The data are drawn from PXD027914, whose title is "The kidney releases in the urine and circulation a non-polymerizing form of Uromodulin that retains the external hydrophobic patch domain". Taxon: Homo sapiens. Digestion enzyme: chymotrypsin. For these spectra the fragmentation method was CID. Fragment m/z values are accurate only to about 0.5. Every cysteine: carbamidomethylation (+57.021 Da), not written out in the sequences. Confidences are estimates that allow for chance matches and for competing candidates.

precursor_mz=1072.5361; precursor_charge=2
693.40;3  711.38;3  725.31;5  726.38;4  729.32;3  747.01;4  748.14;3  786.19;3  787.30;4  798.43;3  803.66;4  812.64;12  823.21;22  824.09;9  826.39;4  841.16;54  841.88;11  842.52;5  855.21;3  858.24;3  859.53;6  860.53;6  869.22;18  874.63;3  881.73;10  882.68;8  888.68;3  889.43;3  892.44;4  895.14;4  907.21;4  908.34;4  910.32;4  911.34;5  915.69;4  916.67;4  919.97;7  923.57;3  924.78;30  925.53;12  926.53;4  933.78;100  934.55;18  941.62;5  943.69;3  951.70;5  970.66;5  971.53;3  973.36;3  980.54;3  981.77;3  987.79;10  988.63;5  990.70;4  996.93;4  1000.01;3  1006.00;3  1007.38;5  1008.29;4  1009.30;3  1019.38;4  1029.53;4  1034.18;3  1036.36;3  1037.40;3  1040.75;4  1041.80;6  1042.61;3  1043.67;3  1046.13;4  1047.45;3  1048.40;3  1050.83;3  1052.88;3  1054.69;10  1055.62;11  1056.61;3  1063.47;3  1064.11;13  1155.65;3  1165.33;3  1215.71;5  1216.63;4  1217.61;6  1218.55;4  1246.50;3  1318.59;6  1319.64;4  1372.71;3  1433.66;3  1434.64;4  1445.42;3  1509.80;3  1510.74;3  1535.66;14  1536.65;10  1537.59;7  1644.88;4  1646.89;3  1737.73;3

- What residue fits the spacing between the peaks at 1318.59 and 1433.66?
  It works out to 115.07, which fits aspartate (D) (residue mass 115.03).

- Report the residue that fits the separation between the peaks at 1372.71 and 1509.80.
  Delta = 137.09; match: histidine (H) (residue mass 137.06).

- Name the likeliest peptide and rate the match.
  * ELLQQVDTSTRTHNLEPY (prob. 0.99)

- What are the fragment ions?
  693.40 is b6-H2O, 711.38 is b6, 798.43 is a7, 812.64 is b14++, 826.39 is b7, 869.22 is b15++, 933.78 is b16++, 1029.53 is y8, 1217.61 is y10, 1218.55 is y10 isotope, 1318.59 is y11, 1319.64 is y11 isotope, 1372.71 is b12, 1433.66 is y12, 1509.80 is b13, 1510.74 is b13 isotope

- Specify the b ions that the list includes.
  b6, b7, b12, b13, b14, b15 and b16.

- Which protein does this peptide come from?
  Keratin, type II cytoskeletal 1 (KRT1, P04264), residues 213 to 230.

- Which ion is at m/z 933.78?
  m/z: 933.78 | Ion: b16++ | Description: the first 16 residues (ELLQQVDTSTRTHNLE), charge 2+

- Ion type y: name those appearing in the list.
  y8, y10, y11 and y12.